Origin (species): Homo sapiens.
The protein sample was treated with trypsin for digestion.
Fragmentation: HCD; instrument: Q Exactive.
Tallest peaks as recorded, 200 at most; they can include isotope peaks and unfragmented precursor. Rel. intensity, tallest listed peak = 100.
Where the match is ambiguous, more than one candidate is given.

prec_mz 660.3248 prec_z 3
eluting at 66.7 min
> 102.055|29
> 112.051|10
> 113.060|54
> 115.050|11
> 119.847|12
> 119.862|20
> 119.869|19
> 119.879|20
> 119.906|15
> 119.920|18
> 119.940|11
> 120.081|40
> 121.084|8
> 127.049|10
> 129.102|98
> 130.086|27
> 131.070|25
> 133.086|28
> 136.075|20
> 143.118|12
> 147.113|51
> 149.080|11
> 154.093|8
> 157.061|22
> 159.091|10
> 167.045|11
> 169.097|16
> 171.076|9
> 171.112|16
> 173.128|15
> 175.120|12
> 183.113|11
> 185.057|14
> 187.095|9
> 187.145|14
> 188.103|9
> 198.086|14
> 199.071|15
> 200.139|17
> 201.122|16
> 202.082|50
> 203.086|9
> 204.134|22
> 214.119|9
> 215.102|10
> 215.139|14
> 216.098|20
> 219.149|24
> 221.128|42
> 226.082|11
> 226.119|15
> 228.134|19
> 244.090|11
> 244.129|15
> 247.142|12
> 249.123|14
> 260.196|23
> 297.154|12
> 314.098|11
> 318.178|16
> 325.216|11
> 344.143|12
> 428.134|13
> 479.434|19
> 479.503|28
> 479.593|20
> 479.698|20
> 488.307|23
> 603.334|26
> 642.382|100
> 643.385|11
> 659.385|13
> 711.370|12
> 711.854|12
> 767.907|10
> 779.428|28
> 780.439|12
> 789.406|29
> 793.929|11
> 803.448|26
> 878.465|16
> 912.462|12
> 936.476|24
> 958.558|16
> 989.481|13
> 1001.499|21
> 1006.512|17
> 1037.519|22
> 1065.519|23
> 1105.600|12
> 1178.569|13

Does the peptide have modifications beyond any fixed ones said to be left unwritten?
Yes, the peptide bears oxidation on M10.

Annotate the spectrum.
147.113 [y1 +K]; 260.196 [y2 +I]; 187.145 [y3^2 +I]; 488.307 [y4 +D]; 603.334 [y5 +D]; 803.448 [y7 +SL]; 1065.519 [y9 +DM[+15.9949]]; 711.370 [y12^2 +DKI]; 767.907 [y13^2 +L]; 202.082 [b2 +SN]; 129.102 [y1-18]; 130.086 [y1-17]; 185.057 [b2-17]; 314.098 [b3-17]; 428.134 [b4-17]; 102.055 [imm(E)]; 203.086 [b2+i]

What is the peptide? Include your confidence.
SNENLDKIDM[+15.9949]SLDDIIK
Match confidence: 0.99

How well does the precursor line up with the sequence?
The m/z calculates to 660.3261, so the error is -2.0 ppm.

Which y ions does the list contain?
y1, y2, y3, y4, y5, y7, y9, y12 and y13.